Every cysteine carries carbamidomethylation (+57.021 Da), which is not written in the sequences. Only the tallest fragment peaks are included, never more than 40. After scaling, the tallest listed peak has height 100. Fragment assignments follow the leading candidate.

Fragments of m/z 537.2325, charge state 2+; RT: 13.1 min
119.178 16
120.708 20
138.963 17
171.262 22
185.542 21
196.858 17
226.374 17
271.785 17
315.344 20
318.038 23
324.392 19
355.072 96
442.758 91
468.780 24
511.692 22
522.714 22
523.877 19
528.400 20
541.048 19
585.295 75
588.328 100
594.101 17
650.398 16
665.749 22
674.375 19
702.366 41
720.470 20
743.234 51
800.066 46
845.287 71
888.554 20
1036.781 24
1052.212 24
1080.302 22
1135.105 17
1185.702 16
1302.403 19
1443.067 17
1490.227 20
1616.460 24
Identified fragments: 588.328 is y5 | 702.366 is y6 | 743.234 is b6 | 355.072 is b2-NH3
Plausible peptides:
1. Y[+79.9663]QNGAERR | 0.90
Mods: phosphorylation on Y1 | Formula: C40H65N16O17P | Calculated monoisotopic mass: 1072.4451 Da | Mass error: +5.0 ppm | Explained intensity: 24% | From protein: Pre-mRNA-splicing factor CWC22 homolog (CWC22, Q9HCG8) | Residues the ladder does not order: Y1-Q2, G4-E6

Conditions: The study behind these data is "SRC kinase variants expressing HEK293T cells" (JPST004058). This sample is of Homo sapiens origin. Recorded for this sample: strain: HEK293T; material: cell lysate; extract: TiO2 phosphopeptide enrichment. Proteins were subjected to digestion with trypsin.